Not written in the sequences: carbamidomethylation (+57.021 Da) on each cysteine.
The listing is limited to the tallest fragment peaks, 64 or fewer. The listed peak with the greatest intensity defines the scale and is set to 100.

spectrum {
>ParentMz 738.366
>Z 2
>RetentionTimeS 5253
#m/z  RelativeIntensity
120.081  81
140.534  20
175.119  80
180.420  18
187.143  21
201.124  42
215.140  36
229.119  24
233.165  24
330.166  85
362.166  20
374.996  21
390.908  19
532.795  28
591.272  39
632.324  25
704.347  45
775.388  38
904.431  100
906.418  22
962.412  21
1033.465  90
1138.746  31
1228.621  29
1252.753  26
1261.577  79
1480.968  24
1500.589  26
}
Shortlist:
1. LTDLEEALQQCR: 0.99
Explained intensity: 61%
Bond coverage: 8 of 11
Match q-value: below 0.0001
From protein: Keratin, type II cytoskeletal 2 epidermal (Krt2, Q3TTY5)
Organism: Mus musculus
Precursor neutral mass: 1474.717 Da
Stretches of unproven order: L1-T2, Q9-C11
Peak assignments:
ion	m/z
y1	175.119
a2	187.143
internal-DL-CO	201.124
b2	215.140
internal-DL	229.119
b3	330.166
y4	591.272
y5	704.347
y6	775.388
y7	904.431
y8	1033.465
y10	1261.577

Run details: Organism(s): Mus musculus. Sample conditions: strain: CT26; tumor type: colorectal cancer; extract: membrane-enriched fraction. Protein cleavage by trypsin. Instrument and fragmentation method: Q Exactive, HCD.